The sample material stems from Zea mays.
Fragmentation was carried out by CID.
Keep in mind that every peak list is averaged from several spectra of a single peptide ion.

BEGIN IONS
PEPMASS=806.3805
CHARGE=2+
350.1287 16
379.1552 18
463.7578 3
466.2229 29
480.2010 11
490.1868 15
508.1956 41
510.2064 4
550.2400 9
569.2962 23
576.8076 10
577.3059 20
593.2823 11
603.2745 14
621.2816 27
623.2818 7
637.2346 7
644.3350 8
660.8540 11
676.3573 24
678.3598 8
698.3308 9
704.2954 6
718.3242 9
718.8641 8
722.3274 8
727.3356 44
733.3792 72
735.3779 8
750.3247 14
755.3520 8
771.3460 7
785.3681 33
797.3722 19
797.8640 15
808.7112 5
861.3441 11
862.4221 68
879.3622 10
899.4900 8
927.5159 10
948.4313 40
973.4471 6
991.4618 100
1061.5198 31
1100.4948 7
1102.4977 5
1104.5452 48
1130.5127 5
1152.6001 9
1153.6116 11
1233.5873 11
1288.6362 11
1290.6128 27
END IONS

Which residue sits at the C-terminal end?
It is lysine (K).

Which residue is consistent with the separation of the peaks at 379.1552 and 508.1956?
The observed gap, 129.0404, agrees with the residue mass of glutamate (E), 129.0426.

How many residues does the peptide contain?
Length: 15 residues.

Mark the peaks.
- 466.2229: y4
- 676.3573: y6 +PL
- 733.3792: y7 +G
- 862.4221: y8 +E
- 991.4618: y9 +E
- 1104.5452: y10 +I
- 1233.5873: y11 +E
- 1290.6128: y12 +G
- 727.3356: y13(2+) +Y
- 379.1552: b4
- 508.1956: b5 +E
- 621.2816: b6 +I
- 750.3247: b7 +E
- 879.3622: b8 +E
- 973.4471: y9-H2O
- 718.3242: y13-H2O(2+)
- 490.1868: b5-H2O
- 603.2745: b6-H2O
- 861.3441: b8-H2O
- 480.2010: a5
- 593.2823: a6
- 722.3274: a7
- 797.3722: prec-H2O(2+)
- 797.8640: prec-NH3(2+)
- 350.1287: int(YGE)

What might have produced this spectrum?
1) ASYGEIEEGPLGFDK 0.99

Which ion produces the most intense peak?
m/z 991.4618 = y9; the last 9 residues (EEGPLGFDK), charge 1+.

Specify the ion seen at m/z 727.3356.
Ion y13(2+) is the peak at m/z 727.3356: the last 13 residues (YGEIEEGPLGFDK), charge 2+.

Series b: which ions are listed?
b4, b5, b6, b7 and b8.